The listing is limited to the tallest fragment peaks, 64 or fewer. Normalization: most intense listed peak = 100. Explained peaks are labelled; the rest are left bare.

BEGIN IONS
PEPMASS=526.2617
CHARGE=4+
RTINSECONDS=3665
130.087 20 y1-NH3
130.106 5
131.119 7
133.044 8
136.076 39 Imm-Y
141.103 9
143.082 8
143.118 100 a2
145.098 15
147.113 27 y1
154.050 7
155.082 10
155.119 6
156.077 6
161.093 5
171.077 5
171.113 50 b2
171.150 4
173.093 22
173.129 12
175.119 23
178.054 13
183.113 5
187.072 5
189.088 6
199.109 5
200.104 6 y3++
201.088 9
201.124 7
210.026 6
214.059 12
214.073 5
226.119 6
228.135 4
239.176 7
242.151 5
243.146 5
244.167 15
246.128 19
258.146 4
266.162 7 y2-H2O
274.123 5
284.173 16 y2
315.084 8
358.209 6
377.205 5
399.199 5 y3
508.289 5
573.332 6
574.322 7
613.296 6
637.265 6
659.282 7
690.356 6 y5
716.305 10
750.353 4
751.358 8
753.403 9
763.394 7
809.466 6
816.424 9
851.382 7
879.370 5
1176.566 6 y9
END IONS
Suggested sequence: AVVAEDNNIKENDYKDHK 0.90
Molecular formula: C89H140N26O33 | Calculated monoisotopic mass: 2101.0076 Da | Matched intensity: 40% | Backbone bonds with an ion: 6 of 17 | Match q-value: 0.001 | Source protein: Isoform 3 of E3 SUMO-protein ligase ZNF451 (ZNF451, Q9Y4E5-4) | Measured neutral mass: 2101.018 Da | Order not shown by the fragments: A1-V2, V3-I9, K10-D13, Y14-K15

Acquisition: The sample was obtained from Homo sapiens. Conditions of this sample: material: cells; treatment: in situ cross-linking with DSS; extract: anti-CCT antibody immunoprecipitation. Peptides were produced with trypsin as the protease. Note that the data were acquired on Q Exactive HF with HCD fragmentation.